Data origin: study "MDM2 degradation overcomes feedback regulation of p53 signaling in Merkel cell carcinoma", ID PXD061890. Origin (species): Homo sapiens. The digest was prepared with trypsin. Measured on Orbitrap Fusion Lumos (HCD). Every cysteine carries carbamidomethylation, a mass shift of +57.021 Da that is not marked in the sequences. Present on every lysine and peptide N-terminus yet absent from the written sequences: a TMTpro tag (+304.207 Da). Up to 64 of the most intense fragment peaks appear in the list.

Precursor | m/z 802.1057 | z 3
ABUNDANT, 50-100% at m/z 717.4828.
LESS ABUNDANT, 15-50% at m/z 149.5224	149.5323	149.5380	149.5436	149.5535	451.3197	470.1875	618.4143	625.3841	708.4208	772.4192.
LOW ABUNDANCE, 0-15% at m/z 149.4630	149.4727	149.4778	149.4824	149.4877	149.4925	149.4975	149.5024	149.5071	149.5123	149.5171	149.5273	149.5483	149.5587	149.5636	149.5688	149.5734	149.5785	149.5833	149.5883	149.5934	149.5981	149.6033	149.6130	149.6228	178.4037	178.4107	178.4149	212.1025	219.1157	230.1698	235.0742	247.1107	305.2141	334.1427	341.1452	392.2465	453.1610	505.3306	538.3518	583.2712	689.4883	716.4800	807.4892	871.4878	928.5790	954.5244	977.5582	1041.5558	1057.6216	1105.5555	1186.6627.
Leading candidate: SILVPNEELSM[+15.9949]VM[+15.9949]SSK
Reliability: confident, 99%
Modifications: oxidation on M11 and oxidation on M13
Formula: C91[13C]14H180N20[15N]4O34S2
Theoretical neutral mass: 2403.2886 Da
Intensity explained: 49%
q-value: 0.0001
Protein: Protein ELYS (AHCTF1, Q8WYP5)
Location: 2030-2045
Species: Homo sapiens
Neutral mass: 2403.295 Da
Ions assigned: 717.4828 b4, 618.4143 b3, 625.3841 y3, 470.1875 PNEE internal, 772.4192 y4, 451.3197 y1, 708.4208 y4-CH4SO, 538.3518 y2, 341.1452 PNE internal, 871.4878 y5, 505.3306 b2, 807.4892 y5-CH4SO, 1186.6627 b8, 1041.5558 y7-CH4SO, 689.4883 a4, 305.2141 cleaved tag, 334.1427 SM[+15.9949]V internal, 392.2465 b1, 583.2712 PNEEL internal, 954.5244 y6-CH4SO, 928.5790 b6, 1057.6216 b7, 1105.5555 y7